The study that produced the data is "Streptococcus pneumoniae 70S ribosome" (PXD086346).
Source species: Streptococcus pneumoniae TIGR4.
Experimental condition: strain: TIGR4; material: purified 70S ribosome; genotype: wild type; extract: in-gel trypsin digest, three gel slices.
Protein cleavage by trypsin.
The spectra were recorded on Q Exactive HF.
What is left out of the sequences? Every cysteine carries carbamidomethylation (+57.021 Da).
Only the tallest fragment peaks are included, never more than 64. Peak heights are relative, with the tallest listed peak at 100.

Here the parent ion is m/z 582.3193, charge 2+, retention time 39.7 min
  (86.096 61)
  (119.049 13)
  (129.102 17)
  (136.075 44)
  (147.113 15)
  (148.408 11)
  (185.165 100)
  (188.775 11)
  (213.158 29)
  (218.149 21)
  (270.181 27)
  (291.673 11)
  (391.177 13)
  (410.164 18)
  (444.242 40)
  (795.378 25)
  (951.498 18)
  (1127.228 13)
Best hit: VIGVYTSPEAK, very high, 99%
Mods: none
Molecular formula: C53H86N12O17
Theoretical neutral mass: 1162.6234 Da
Cleavages seen: 6 of 10
Species: Streptococcus pneumoniae
Precursor neutral mass: 1162.624 Da
Residues the ladder does not order: V1-I2, Y5-S7, P8-E9
Fragment assignments: 147.113 (y1), 218.149 (y2), 444.242 (y4), 795.378 (y7), 213.158 (b2), 270.181 (b3), 129.102 (y1-H2O), 185.165 (a2), 86.096 (immonium L/I), 136.075 (immonium Y)